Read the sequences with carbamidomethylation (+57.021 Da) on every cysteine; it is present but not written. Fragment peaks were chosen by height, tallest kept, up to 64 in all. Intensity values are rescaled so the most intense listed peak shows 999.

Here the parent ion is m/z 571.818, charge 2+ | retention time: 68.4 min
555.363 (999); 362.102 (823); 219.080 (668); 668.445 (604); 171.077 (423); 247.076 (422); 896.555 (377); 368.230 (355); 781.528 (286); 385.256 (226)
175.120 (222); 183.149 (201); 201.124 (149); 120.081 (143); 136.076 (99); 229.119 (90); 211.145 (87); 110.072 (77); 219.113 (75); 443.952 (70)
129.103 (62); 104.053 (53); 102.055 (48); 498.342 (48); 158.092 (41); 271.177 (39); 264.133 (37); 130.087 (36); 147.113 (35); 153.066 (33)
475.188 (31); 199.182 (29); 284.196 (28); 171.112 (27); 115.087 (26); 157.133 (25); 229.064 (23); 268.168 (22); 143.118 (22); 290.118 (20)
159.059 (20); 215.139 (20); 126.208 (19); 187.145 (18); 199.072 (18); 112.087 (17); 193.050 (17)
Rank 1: DMDLIGIPIR (prob. 50%); else DMDLIGLPIR (prob. 50%)
These differ only by I and L, which have the same mass.
Precursor neutral mass: 1141.621 Da
Identified fragments (best match): 104.053 immonium M; 112.087 immonium R-NH3; 143.118 int(IG-CO); 158.092 y1-NH3; 171.112 int(IG); 175.120 y1; 183.149 int(IP-CO); 201.124 int(DL-CO); 211.145 int(IP); 219.080 a2; 229.064 b2-H2O; 229.119 int(DL); 247.076 b2; 268.168 int(GIP); 271.177 y2-NH3; 284.196 int(LIG); 362.102 b3; 368.230 y3-NH3; 385.256 y3; 475.188 b4; 498.342 y4; 555.363 y5; 668.445 y6; 781.528 y7; 896.555 y8

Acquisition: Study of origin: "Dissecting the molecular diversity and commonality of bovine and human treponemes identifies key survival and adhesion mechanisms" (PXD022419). Recorded for this sample: material: cell pellet. Digestion of the proteins employed trypsin. MS/MS acquired on Q Exactive.